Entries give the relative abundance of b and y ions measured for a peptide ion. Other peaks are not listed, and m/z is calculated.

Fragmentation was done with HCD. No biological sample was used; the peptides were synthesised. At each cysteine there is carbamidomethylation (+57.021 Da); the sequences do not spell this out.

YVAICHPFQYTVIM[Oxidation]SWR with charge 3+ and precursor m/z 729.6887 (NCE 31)
175.119|22 "y1", 263.139|100 "b2", 334.176|21 "b3", 354.679|6 "y5++", 361.198|6 "y2"
448.230|22 "y3", 595.266|31 "y4", 708.350|47 "y5", 722.358|7 "y11++", 790.888|21 "y12++"
807.418|22 "y6", 870.903|10 "y13++", 908.466|38 "y7", 927.445|10 "y14++", 962.964|100 "y15++"
1012.498|8 "y16++", 1071.529|18 "y8", 1199.588|21 "y9", 1443.709|53 "y11"

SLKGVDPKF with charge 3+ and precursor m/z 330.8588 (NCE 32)
166.086|20 "y1", 196.121|14 "y3++", 201.123|12 "b2", 294.181|77 "y2", 329.218|5 "b3"
386.240|44 "b4", 391.234|100 "y3", 485.308|16 "b5", 506.261|5 "y4", 662.351|10 "y6"

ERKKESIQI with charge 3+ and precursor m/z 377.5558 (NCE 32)
132.102|100 "y1", 271.674|6 "b4++", 286.151|15 "b2", 336.195|9 "b5++", 379.711|39 "b6++"
414.246|23 "b3", 423.258|15 "y7++", 436.253|84 "b7++", 500.283|36 "b8++", 542.341|15 "b4"
671.383|27 "b5", 758.416|25 "b6"